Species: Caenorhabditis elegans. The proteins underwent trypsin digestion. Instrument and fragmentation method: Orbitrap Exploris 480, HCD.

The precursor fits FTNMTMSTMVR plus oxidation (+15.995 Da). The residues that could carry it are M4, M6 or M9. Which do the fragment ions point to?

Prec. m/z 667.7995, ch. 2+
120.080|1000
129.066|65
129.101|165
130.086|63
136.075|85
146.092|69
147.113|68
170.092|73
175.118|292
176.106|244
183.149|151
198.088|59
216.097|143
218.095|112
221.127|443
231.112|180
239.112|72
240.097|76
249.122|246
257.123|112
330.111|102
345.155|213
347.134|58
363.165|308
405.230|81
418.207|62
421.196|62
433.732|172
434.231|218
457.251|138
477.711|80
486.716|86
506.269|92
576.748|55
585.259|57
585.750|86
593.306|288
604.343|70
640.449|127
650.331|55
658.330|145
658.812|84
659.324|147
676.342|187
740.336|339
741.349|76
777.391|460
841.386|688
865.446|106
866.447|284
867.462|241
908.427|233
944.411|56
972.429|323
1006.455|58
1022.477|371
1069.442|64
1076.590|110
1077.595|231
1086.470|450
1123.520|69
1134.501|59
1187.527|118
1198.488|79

The modified site is M6, giving FTNMTM(ox)STMVR. Take y7 2+ at 421.196, y6 at 740.336 and y7 at 841.386: this evidence fits M6 and not M4. y3 at 405.230, y4 at 506.269 and y5 at 593.306 can be explained by M6 but not by M9.

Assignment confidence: 0.99
Peak annotations: [(175.118, "y1"), (405.230, "y3"), (506.269, "y4"), (593.306, "y5"), (740.336, "y6"), (841.386, "y7"), (421.196, "y7 2+"), (972.429, "y8"), (486.716, "y8 2+"), (1086.470, "y9"), (1187.527, "y10"), (249.122, "b2"), (363.165, "b3"), (676.342, "y6-CH4SO"), (777.391, "y7-CH4SO"), (908.427, "y8-CH4SO"), (477.711, "y8-H2O 2+"), (1022.477, "y9-CH4SO"), (1069.442, "y9-NH3"), (1123.520, "y10-CH4SO"), (585.259, "y10-H2O 2+"), (585.750, "y10-NH3 2+"), (231.112, "b2-H2O"), (345.155, "b3-H2O"), (221.127, "a2"), (198.088, "internal-TN-H2O"), (216.097, "internal-TN"), (347.134, "internal-TNM"), (120.080, "imm F")]